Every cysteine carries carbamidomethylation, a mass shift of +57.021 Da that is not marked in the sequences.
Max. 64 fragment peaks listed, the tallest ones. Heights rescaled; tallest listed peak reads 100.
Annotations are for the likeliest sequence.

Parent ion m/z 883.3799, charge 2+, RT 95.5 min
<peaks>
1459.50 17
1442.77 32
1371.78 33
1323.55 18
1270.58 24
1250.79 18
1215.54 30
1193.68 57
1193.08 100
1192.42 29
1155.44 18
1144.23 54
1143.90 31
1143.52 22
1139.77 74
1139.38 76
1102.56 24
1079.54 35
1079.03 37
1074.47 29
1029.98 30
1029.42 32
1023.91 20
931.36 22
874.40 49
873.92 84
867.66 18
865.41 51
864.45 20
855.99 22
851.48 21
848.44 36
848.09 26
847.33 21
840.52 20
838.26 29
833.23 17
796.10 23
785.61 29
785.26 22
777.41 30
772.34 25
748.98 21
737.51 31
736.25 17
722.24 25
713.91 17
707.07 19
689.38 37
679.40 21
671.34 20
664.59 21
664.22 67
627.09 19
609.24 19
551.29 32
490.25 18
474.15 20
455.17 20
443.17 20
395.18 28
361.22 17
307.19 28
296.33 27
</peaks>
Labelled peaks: 307.19 = y2, 551.29 = y4, 664.22 = y5, 777.41 = y6, 848.44 = y7, 1139.38 = y9, 1270.58 = y10, 1371.78 = y11, 1442.77 = y12, 395.18 = b3, 1102.56 = b9, 1215.54 = b10, 1459.50 = b12, 609.24 = b5-H2O, 772.34 = b6-H2O, 627.09 = b5 or y10-H2O(2+), 873.92 = prec-H2O(2+)
Rank 1: CYATMYQAIIEDCK
Estimated probability: 99%
PTMs: only the fixed ones; Monoisotopic mass: 1764.7521 Da; Intensity explained: 31%; Taxon: Prymnesium parvum; Precursor neutral mass: 1764.745 Da

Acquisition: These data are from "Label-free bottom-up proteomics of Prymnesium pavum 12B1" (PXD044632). The sample comes from Prymnesium parvum. The sample: strain: 12B1; material: lyophilized cell pellet; extract: tryptic peptides (urea/SDS lysate). Cleaved with trypsin. Setup: Orbitrap Fusion, CID. MS2 resolution: low (0.5 m/z tolerance).